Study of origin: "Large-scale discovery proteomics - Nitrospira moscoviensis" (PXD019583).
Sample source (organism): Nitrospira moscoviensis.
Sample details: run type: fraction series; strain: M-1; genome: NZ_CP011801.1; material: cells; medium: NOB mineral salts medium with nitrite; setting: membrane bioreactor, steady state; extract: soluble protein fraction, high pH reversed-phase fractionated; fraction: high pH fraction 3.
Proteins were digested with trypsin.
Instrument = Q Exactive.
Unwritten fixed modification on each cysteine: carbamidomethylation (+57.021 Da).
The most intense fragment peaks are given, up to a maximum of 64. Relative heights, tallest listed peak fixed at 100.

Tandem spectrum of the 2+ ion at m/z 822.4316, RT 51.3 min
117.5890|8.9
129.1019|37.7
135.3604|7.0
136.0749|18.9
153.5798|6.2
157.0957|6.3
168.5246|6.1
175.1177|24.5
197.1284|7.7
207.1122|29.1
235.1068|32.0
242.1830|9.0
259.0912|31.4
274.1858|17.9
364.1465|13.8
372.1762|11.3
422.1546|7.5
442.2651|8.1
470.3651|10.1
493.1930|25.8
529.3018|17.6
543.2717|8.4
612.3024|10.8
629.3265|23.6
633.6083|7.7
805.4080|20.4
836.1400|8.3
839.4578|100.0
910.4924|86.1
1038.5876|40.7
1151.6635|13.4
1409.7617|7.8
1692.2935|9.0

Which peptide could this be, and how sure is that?
1) AYEELKAPLPEEVR 0.99

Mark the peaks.
136.0749 imm. Y
175.1177 y1+
207.1122 a2+
235.1068 b2+
242.1830 LK internal
259.0912 EE internal
274.1858 y2+
364.1465 b3+
372.1762 EEL internal
422.1546 YEE internal
442.2651 ELKA internal
493.1930 b4+
612.3024 y5-NH3+
629.3265 y5+
805.4080 b7+
839.4578 y7+
910.4924 y8+
1038.5876 y9+
1151.6635 y10+
1409.7617 y12+

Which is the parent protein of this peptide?
Putative DNA polymerase IV, family X (N-terminal) (NITMOv2_3557, A0A0K2GGJ0), residues 86 to 99.

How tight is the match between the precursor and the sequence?
Calculated m/z 822.4356 implies an error of -4.9 ppm.